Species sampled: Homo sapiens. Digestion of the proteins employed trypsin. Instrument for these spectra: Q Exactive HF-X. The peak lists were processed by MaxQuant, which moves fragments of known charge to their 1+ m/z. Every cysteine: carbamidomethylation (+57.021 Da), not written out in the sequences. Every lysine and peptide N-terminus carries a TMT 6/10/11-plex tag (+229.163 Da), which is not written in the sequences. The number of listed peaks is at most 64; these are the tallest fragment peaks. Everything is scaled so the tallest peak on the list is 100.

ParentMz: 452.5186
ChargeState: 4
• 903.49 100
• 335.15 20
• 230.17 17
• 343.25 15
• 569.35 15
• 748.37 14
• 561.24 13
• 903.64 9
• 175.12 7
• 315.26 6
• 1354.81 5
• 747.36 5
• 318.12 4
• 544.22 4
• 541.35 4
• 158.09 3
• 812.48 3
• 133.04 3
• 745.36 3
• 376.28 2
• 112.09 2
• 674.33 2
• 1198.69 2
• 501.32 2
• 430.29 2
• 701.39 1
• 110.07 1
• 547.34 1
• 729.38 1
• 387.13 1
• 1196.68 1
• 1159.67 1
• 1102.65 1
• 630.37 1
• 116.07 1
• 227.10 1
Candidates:
#1 VTAEDKGTGNK, 0.90
PTMs: only the fixed ones
Molecular formula: C69[13C]12H138N17[15N]3O25
Intensity explained: 10%
Bonds covered: 7 of 10
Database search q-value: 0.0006
Neutral mass: 1806.045 Da
Stretches of unproven order: V1-T2, D5-K6, G9-N10
Ions assigned:
cleaved tag 230.17
y1 376.28
b3 501.32
b2 430.29
y3 547.34
b7 1159.67
b6 1102.65
b4 630.37